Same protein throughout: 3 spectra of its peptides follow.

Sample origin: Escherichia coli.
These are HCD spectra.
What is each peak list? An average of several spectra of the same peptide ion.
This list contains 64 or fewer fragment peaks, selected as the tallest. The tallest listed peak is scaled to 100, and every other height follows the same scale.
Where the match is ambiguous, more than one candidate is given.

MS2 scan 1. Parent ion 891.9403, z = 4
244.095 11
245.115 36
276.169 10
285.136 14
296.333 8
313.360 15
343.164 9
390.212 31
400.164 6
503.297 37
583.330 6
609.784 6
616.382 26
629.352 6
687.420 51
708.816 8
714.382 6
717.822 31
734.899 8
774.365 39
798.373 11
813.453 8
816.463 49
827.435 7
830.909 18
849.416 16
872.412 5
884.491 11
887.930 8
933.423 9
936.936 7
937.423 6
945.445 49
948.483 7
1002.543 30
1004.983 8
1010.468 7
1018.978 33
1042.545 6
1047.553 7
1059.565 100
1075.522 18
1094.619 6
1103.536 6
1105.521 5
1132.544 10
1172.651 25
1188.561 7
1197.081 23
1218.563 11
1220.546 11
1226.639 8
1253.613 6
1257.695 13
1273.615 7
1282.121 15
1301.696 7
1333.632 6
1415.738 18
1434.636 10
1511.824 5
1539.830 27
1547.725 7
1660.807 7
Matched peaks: 244.095: internal NE | 276.169: y2 | 285.136: b2 | 343.164: internal LND | 390.212: y3 | 400.164: b3 | 503.297: y4 | 609.784: b10++ | 616.382: y5 | 687.420: y6 | 708.816: b12-H2O++ | 717.822: b12++ | 774.365: b13++ | 798.373: b20+++ | 816.463: y7 | 830.909: b14++ | 887.930: b15++ | 933.423: b7 | 936.936: b16-NH3++ | 937.423: b16-NH3++ iso1 | 945.445: b16++ | 1002.543: y8 | 1010.468: b17-NH3++ | 1018.978: b17++ | 1042.545: y9-NH3 | 1059.565: y9 | 1075.522: b18++ | 1103.536: b9 | 1132.544: b19++ | 1172.651: y10 | 1188.561: b20-NH3++ | 1218.563: b10 | 1253.613: b21++ | 1273.615: b22-NH3++ | 1282.121: b22++ | 1301.696: y11 | 1415.738: y12 | 1434.636: b12 | 1547.725: b13 | 1660.807: b14
Sequence: FHDYRVDGLDSELLNDFINELGWEALLNTR
Confidence in the match: 99%
Competing matches: none found

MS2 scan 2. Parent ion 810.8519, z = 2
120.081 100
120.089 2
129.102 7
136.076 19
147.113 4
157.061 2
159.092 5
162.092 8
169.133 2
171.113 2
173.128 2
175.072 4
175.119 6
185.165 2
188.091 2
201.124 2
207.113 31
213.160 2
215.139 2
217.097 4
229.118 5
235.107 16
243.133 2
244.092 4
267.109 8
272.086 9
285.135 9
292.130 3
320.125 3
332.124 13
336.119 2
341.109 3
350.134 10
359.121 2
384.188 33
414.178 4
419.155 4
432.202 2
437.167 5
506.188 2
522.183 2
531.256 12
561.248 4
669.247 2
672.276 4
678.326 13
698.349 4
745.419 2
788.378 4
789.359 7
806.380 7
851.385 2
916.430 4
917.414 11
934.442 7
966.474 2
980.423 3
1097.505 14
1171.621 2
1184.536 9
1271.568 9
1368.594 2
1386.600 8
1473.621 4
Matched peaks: 120.081: Imm-F | 136.076: Imm-Y | 157.061: internal SS-H2O | 175.072: internal SS | 207.113: a2 | 217.097: b2-H2O | 229.118: y2-H2O | 235.107: b2 | 267.109: internal HE | 285.135: internal FH | 292.130: internal YQ | 332.124: b3-H2O | 350.134: b3 | 384.188: y3 | 414.178: internal FHE | 419.155: b4-H2O | 432.202: internal FFH | 437.167: b4 | 506.188: b5-H2O | 531.256: y4 | 561.248: internal FFHE | 669.247: b6-H2O | 678.326: y5 | 788.378: y6-H2O | 789.359: y6-NH3 | 806.380: y6 | 916.430: y7-H2O | 917.414: y7-NH3 | 934.442: y7 | 1097.505: y8 | 1184.536: y9 | 1271.568: y10 | 1368.594: y11-H2O | 1386.600: y11 | 1473.621: y12
Sequence: FSDSSYQQFFHEV
Confidence in the match: 99%
Competing matches: none found

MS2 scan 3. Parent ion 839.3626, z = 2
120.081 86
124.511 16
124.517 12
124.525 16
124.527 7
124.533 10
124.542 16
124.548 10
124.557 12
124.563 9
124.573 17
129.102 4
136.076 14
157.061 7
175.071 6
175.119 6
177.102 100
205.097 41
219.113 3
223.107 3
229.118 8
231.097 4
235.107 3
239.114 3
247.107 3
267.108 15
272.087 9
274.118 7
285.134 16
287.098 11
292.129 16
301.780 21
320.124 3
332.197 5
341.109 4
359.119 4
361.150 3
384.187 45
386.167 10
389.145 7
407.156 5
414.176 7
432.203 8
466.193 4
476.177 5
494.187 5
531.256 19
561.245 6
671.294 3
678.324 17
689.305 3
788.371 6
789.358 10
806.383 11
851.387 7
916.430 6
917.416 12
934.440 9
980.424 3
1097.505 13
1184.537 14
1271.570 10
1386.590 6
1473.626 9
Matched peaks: 120.081: Imm-F | 136.076: Imm-Y | 157.061: internal SS-H2O | 175.071: internal SS | 177.102: a2 | 205.097: b2 | 229.118: y2-H2O | 235.107: internal FS | 239.114: internal HE-CO | 267.108: internal HE | 274.118: b3-H2O | 285.134: internal FH | 292.129: b3 | 384.187: y3 | 389.145: b4-H2O | 407.156: b4 | 414.176: internal FHE | 432.203: internal FFH | 466.193: a5 | 476.177: b5-H2O | 494.187: b5 | 531.256: y4 | 561.245: internal FFHE | 678.324: y5 | 788.371: y6-H2O | 789.358: y6-NH3 | 806.383: y6 | 916.430: y7-H2O | 917.416: y7-NH3 | 934.440: y7 | 1097.505: y8 | 1184.537: y9 | 1271.570: y10 | 1386.590: y11 | 1473.626: y12
Sequence: GFSDSSYQQFFHEV
Confidence in the match: 99%
Competing matches: none found

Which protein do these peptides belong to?
Protein YffB (yffB, P24178).

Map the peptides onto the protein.
FHDYRVDGLDSELLNDFINELGWEALLNTR (29-58), GFSDSSYQQFFHEV (105-118), FSDSSYQQFFHEV (106-118).

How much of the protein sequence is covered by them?
Together they cover 44 out of 118 residues (37%).